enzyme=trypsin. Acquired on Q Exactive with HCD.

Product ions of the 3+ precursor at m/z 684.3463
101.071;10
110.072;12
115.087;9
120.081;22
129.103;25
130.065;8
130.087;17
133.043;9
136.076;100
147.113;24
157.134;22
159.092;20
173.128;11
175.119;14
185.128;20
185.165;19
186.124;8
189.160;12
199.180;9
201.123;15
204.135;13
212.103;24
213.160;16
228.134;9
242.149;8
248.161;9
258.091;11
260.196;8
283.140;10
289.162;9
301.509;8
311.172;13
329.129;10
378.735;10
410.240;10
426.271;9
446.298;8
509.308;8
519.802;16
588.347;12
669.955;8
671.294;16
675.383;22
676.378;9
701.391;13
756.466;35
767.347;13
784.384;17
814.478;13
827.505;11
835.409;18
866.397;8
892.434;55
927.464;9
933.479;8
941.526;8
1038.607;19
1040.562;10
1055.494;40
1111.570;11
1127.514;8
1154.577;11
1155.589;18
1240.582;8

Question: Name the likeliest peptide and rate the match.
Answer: INDNDVILVYGC(+57.02)SSLVNR
Chance of being right: 0.99

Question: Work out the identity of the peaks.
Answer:
175.119,y1
289.162,y2
588.347,y5
675.383,y6
835.409,y7
892.434,y8
1055.494,y9
228.134,b2
671.294,b6
784.384,b7
133.043,imm(C(cam))
136.076,imm(Y)

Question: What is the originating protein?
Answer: Translation initiation factor eIF2B subunit delta (EIF2B4, A0A8V0Y022, Gallus gallus), residues 549 to 566.

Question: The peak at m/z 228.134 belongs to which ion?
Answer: At m/z 228.134: b2, corresponding to the first 2 residues (IN), charge 1+.